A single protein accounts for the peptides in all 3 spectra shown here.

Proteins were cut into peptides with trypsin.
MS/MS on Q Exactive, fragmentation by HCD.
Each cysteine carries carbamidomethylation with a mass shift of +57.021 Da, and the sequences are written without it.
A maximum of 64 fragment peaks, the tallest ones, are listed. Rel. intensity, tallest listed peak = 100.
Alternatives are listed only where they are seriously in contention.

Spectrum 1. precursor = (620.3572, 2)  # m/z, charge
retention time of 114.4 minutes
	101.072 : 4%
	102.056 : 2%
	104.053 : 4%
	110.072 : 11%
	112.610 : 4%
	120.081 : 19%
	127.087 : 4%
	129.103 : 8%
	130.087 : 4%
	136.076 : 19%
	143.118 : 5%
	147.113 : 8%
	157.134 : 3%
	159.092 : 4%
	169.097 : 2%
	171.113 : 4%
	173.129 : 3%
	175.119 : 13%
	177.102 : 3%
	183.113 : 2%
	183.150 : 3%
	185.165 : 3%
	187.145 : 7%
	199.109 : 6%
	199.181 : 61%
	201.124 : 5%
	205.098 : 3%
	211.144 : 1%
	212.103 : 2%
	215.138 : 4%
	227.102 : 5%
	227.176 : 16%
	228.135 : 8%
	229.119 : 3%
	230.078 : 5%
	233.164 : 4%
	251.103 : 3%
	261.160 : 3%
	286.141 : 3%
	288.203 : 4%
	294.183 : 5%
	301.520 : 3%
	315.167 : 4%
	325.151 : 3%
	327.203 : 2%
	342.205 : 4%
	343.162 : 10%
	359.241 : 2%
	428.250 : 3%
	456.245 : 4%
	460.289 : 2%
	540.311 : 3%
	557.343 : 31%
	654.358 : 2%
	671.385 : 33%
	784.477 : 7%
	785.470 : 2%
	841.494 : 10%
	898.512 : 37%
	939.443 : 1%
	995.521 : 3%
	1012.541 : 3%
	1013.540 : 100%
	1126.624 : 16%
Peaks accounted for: 143.118 [internal GI-CO]; 171.113 [internal GI]; 175.119 [y1]; 199.109 [internal PT]; 199.181 [a2]; 201.124 [internal LD-CO]; 212.103 [internal NP]; 227.176 [b2]; 228.135 [internal IN]; 229.119 [internal LD]; 230.078 [internal DGG]; 286.141 [internal LDG]; 288.203 [y2]; 342.205 [b3]; 343.162 [internal LDGG]; 359.241 [y3]; 428.250 [a5]; 456.245 [b5]; 460.289 [y4]; 540.311 [y5-NH3]; 557.343 [y5]; 654.358 [y6-NH3]; 671.385 [y6]; 784.477 [y7]; 841.494 [y8]; 898.512 [y9]; 995.521 [y10-H2O]; 1013.540 [y10]; 1126.624 [y11]
Proposed peptide: ILDGGINPTALR
Estimated confidence: 99%

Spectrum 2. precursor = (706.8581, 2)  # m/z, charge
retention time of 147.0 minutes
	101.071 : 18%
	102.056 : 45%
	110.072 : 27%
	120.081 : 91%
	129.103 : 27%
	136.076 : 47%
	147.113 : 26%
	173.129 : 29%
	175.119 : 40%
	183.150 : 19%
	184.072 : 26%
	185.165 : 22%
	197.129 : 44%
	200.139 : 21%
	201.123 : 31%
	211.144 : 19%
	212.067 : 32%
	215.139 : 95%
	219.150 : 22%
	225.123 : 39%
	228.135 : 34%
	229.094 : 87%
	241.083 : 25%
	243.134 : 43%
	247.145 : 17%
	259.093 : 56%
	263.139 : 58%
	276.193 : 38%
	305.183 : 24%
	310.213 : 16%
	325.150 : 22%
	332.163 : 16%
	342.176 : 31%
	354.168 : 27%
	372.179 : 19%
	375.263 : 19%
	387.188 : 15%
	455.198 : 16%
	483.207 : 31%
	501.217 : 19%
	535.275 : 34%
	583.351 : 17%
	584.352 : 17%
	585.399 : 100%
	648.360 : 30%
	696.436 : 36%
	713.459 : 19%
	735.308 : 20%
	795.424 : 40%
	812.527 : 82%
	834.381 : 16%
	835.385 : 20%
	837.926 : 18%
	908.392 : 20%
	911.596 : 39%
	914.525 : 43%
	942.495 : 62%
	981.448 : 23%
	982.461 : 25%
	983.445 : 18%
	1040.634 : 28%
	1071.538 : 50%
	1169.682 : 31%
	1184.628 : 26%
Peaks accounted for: 102.056 [imm E]; 120.081 [imm F]; 129.103 [y1-H2O]; 147.113 [y1]; 212.067 [b2-NH3]; 229.094 [b2]; 305.183 [y3]; 325.150 [b3-NH3]; 342.176 [b3]; 535.275 [y5]; 648.360 [y6]; 795.424 [y7]; 942.495 [y8]; 1071.538 [y9]; 1184.628 [y10]
Proposed peptide: NNLEFFLTQ(deam)TGK
Estimated confidence: 98%

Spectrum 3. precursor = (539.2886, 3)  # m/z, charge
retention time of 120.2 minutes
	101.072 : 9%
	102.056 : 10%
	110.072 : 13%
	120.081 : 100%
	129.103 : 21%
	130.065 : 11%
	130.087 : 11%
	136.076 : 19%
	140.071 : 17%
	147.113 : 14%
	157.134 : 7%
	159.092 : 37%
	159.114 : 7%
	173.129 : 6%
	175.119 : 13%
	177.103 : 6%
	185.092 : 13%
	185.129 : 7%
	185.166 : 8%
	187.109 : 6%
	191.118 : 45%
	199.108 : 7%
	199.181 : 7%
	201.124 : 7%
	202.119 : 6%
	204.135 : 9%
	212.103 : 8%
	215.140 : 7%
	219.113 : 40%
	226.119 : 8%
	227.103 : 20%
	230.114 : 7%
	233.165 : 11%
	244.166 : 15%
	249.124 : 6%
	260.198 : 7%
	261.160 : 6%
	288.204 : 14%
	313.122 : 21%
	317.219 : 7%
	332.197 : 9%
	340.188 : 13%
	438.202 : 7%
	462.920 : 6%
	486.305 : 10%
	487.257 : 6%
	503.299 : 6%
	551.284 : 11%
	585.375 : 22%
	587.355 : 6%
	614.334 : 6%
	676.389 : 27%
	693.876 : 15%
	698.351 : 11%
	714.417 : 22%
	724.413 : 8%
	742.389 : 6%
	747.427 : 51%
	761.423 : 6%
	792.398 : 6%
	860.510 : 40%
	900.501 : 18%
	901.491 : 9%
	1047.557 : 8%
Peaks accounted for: 101.072 [a1]; 102.056 [imm E]; 120.081 [imm F]; 129.103 [y1-H2O]; 130.087 [y1-NH3]; 147.113 [y1]; 159.092 [imm W]; 202.119 [a2]; 212.103 [b2-H2O]; 230.114 [b2]; 244.166 [y2]; 340.188 [internal PEL]; 438.202 [b4-H2O]; 462.920 [y11^3]; 486.305 [y4]; 487.257 [internal PELF]; 551.284 [b5-H2O]; 585.375 [y5]; 693.876 [y11^2]; 698.351 [b6-H2O]; 714.417 [y6]; 900.501 [y7]; 1047.557 [y8]
Proposed peptide: QTPELFWEVNKPK
Estimated confidence: 99%

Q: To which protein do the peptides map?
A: Fatty acid synthase (FASN, P12276, Gallus gallus).